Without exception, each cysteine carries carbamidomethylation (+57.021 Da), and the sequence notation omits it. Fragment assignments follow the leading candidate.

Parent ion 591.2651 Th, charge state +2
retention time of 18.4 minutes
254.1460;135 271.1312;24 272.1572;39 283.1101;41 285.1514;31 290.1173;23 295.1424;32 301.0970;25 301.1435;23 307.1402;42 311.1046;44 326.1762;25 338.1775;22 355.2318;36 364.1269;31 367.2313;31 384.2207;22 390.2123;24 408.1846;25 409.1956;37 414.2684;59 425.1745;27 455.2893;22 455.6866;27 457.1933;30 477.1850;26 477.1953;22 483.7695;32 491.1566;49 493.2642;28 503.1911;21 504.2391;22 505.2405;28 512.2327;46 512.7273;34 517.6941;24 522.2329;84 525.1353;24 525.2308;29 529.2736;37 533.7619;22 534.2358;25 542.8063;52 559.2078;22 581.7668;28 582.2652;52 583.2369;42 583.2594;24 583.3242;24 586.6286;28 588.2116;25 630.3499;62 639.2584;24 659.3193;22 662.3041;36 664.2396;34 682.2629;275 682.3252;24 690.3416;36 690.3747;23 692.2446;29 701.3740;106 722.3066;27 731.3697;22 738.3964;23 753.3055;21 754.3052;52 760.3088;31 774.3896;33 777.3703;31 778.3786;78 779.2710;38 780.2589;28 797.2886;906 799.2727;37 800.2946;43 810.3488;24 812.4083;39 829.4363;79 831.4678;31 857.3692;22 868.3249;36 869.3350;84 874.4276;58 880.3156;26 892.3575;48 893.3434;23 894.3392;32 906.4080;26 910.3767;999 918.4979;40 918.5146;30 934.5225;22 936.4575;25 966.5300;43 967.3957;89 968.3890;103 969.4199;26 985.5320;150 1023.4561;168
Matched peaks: 910.3767 y_7 | 797.2886 y_6 | 682.2629 y_5 | 1023.4561 y_8 | 254.1460 b_3-18 | 522.2329 y_4 | 582.2652 precursor-18^2+ | 491.1566 internal DCNT | 892.3575 y_7-18 | 512.2327 y_8^2+ | 307.1402 y_2 | 272.1572 b_3 | 779.2710 y_6-18 | 367.2313 b_4-18 | 780.2589 y_6-17 | 455.6866 y_7^2+ | 408.1846 y_3 | 290.1173 y_2-17 | 893.3434 y_7-17 | 857.3692 b_8-18 | 503.1911 internal LDCN
Candidate peptides: {"GTILDCNTCK": "firm, 99%"}
PTMs: only the fixed ones; Formula: C46H80N14O18S2; Theoretical neutral mass: 1180.5216 Da; Precursor mass error: -5.1 ppm; Bond coverage: 7 of 9; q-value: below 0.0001; Residues whose order the peaks leave open: G1-T2, C9-K10

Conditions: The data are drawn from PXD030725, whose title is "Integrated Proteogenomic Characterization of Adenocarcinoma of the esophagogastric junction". Sampled organism(s): Homo sapiens. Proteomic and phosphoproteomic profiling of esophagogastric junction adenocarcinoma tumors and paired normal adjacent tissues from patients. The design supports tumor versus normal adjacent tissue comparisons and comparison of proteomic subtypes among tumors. Experimental condition: material: esophagogastric junction tissue. Digestion protease: trypsin. The measurements were made on autoflex.